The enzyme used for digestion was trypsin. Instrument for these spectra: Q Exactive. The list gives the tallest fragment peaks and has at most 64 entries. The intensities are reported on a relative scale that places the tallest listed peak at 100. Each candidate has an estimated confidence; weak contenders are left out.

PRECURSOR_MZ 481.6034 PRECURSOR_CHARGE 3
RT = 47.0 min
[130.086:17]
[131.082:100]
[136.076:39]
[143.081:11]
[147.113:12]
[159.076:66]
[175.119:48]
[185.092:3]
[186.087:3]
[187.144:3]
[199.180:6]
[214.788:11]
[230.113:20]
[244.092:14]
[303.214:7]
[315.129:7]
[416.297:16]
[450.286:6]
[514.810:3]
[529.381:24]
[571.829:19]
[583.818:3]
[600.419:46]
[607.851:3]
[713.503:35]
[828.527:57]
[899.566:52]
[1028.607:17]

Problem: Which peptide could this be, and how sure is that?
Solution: SAAANEADLALIKR
Est. probability: 90%
Competing matches: ASAANAEDLALIKR - 5%
More than one peptide fits the precursor and some of the fragments.

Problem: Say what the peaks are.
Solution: 131.082 (a2); 159.076 (b2); 828.527 (y7); 899.566 (y8); 175.119 (y1); 600.419 (y5); 713.503 (y6); 529.381 (y4); 230.113 (b3); 571.829 (y10(2+)); 1028.607 (y9); 416.297 (y3); 244.092 (int. NE); 143.081 (int. AA); 315.129 (int. ANE); 303.214 (y2); 450.286 (y8(2+)); 186.087 (int. AN); 514.810 (y9(2+))